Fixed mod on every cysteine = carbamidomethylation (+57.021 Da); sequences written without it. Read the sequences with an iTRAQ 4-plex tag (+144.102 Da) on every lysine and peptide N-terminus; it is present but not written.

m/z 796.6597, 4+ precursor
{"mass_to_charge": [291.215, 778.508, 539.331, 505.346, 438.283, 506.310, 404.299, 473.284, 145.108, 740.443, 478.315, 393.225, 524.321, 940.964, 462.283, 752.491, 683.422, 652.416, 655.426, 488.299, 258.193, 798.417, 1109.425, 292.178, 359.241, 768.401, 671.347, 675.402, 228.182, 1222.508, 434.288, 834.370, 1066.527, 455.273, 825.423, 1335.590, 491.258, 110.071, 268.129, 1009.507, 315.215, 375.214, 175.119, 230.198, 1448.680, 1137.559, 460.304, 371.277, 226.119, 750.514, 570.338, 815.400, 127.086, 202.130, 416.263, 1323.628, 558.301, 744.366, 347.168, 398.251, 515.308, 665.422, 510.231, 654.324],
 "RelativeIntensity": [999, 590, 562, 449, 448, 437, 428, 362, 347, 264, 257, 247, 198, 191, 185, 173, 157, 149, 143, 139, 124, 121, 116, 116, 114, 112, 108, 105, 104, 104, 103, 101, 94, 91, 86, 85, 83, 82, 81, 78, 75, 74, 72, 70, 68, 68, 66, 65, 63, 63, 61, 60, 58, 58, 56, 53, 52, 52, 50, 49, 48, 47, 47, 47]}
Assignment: GLTGPIGPP[+15.9949]GPAGAP[+15.9949]GDKGEAGPSGPP[+15.9949]GPTGAR (0.60)
Measured neutral mass: 3182.610 Da
What each peak is: 473.284 is b4, 145.108 is intact tag, 740.443 is b7, 940.964 is y19++, 683.422 is b6, 655.426 is a6, 798.417 is y16++, 768.401 is y8, 671.347 is y7, 1066.527 is y12, 455.273 is b4-H2O, 825.423 is y9, 268.129 is int(GPP[+15.9949]), 1009.507 is y11, 315.215 is b2, 175.119 is y1, 1137.559 is y13, 226.119 is int(GPA), 570.338 is b5, 815.400 is y26+++, 202.130 is b1, 416.263 is b3, 1323.628 is y15, 558.301 is y6, 744.366 is int(P[+15.9949]GDKGE), 398.251 is b3-H2O, 654.324 is y7-NH3

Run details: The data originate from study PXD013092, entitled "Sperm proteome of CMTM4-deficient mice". The sample was taken from Mus musculus. Experimental condition: material: sperm; itraq mix: Cmtm4 knockout and wild type. Digestion was done with trypsin. Measurements were performed with Q Exactive as the instrument.